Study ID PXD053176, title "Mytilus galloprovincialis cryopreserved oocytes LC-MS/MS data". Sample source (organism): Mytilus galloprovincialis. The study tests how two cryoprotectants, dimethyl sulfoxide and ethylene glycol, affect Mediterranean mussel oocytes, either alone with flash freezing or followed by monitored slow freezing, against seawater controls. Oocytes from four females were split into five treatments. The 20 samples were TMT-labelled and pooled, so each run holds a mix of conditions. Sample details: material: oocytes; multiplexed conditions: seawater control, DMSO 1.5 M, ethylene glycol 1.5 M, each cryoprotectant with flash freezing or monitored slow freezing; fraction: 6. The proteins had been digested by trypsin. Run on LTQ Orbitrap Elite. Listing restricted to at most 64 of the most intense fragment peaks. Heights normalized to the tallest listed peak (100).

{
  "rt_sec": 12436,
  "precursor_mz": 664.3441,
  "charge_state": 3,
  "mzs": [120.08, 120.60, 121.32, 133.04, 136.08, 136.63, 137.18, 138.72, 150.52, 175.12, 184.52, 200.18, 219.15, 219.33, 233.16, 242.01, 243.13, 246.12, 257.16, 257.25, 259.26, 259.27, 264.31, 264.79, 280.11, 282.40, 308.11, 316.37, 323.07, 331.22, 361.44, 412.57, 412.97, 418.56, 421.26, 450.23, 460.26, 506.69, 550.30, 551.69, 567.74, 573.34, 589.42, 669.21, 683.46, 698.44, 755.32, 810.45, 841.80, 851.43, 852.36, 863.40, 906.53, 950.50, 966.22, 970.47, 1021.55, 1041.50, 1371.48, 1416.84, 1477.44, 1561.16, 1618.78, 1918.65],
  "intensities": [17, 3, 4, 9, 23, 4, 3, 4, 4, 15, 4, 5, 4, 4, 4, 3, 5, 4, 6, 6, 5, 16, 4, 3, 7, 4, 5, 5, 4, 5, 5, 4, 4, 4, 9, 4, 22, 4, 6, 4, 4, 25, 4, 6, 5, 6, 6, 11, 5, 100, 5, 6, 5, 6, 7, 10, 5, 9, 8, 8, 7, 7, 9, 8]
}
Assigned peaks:
851.43: b5
573.34: b3
136.08: imm Y
460.26: b2
120.08: imm F
175.12: y1
810.45: y6
133.04: imm C(cam)
421.26: y3
280.11: internal C(cam)F-CO
550.30: y4
257.16: y2-NH3
950.50: b6
243.13: internal EL
331.22: b1
308.11: internal C(cam)F
What it could be:
* (tmt)-TELYDVAC(cam)FLEFVR [99%]
Calculated mass: 1990.0073 Da | Intensity explained: 51% | Backbone bonds with an ion: 9 of 13